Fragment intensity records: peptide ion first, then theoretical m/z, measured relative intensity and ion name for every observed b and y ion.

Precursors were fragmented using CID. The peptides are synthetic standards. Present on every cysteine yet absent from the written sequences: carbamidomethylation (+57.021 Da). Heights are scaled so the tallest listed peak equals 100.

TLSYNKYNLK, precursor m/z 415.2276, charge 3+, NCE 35
147.1128:4% = y1+
215.1390:100% = b2+
260.1969:3% = y2+
269.1552:5% = y4++
302.1711:4% = b3+
333.2027:3% = y5++
354.1898:1% = b6++
374.2398:4% = y3+
390.2242:7% = y6++
471.7558:25% = y7++
537.3031:13% = y4+
571.8138:55% = y9++
579.2773:1% = b5+
665.3981:3% = y5+
707.3723:1% = b6+
779.4410:2% = y6+
870.4356:1% = b7+
942.5043:1% = y7+
984.4785:1% = b8+

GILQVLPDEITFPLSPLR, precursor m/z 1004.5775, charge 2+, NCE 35
385.2558:4% = y3+
412.2554:2% = b4+
472.2878:5% = y4+
511.3239:8% = b5+
522.3160:1% = y9++
624.4079:23% = b6+
644.3508:1% = y11++
682.4246:64% = y6+
749.4192:3% = y13++
829.4930:12% = y7+
836.4876:1% = b8+
862.9827:4% = y15++
919.5247:7% = y16++
930.5407:16% = y8+
965.5302:6% = b9+
976.0668:10% = y17++
1043.6248:6% = y9+
1078.6143:9% = b10+
1172.6674:1% = y10+
1179.6620:9% = b11+
1287.6943:2% = y11+
1326.7303:33% = b12+
1384.7471:100% = y12+
1423.7832:1% = b13+
1497.8312:20% = y13+
1536.8672:2% = b14+
1596.8995:6% = y14+
1623.8993:3% = b15+
1720.9520:1% = b16+

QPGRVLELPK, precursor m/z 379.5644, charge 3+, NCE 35
122.5864:1% = y2++
147.1128:2% = y1+
179.1284:1% = y3++
226.1186:3% = b2+
243.6497:3% = y4++
244.1656:7% = y2+
269.6584:1% = b5++
300.1918:5% = y5++
326.2005:1% = b6++
349.7260:4% = y6++
357.2496:13% = y3+
390.7218:1% = b7++
427.7766:2% = y7++
447.2638:1% = b8++
456.2873:5% = y8++
486.2922:100% = y4+
495.7902:16% = b9++
504.8137:1% = y9++
599.3763:7% = y5+
698.4447:3% = y6+

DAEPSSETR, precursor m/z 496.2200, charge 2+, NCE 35
175.1190:2% = y1+
187.0713:20% = b2+
276.1666:5% = y2+
290.1403:2% = y5++
316.1139:45% = b3+
338.6667:15% = y6++
403.1880:18% = y7++
405.2092:3% = y3+
413.1667:6% = b4+
438.7065:5% = y8++
492.2412:1% = y4+
500.1987:1% = b5+
579.2733:8% = y5+
587.2308:4% = b6+
676.3260:100% = y6+
716.2733:3% = b7+
805.3687:5% = y7+
817.3210:1% = b8+
876.4058:1% = y8+

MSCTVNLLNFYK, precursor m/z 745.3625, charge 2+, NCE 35
219.0798:1% = b2+
310.1761:12% = y2+
379.1104:4% = b3+
399.2314:1% = y6++
456.2529:1% = y7++
457.2445:23% = y3+
480.1581:6% = b4+
556.3110:3% = y9++
571.2875:68% = y4+
579.2265:17% = b5+
636.3263:59% = y10++
679.8423:21% = y11++
684.3715:42% = y5+
693.2695:7% = b6+
797.4556:18% = y6+
806.3535:13% = b7+
911.4985:100% = y7+
919.4376:21% = b8+
1010.5670:28% = y8+
1033.4805:9% = b9+
1111.6146:26% = y9+
1180.5490:10% = b10+
1271.6453:10% = y10+
1343.6123:8% = b11+
1358.6772:4% = y11+

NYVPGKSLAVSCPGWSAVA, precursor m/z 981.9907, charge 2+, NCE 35
278.1135:1% = b2+
347.1925:1% = y4+
377.1819:12% = b3+
474.2347:1% = b4+
515.2900:1% = b10++
531.2562:1% = b5+
533.2719:1% = y5+
590.2933:1% = y6+
659.3511:1% = b6+
687.3461:32% = y7+
687.3477:32% = b13++
715.8585:1% = b14++
745.3770:1% = y15++
746.3832:4% = b7+
793.9034:100% = y16++
808.8981:4% = b15++
843.4376:29% = y17++
847.3767:16% = y8+
852.4141:3% = b16++
859.4672:7% = b8+
887.9327:12% = b17++
924.9693:1% = y18++
930.5043:12% = b9+
934.4088:38% = y9+
1029.5728:32% = b10+
1033.4772:9% = y10+
1104.5143:8% = y11+
1116.6047:12% = b11+
1217.5983:2% = y12+
1276.6354:24% = b12+
1304.6304:2% = y13+
1373.6882:1% = b13+
1430.7097:1% = b14+
1432.7253:1% = y14+
1489.7468:1% = y15+
1586.7996:33% = y16+
1616.7889:5% = b15+
1685.8679:1% = y17+
1703.8210:1% = b16+
1774.8582:1% = b17+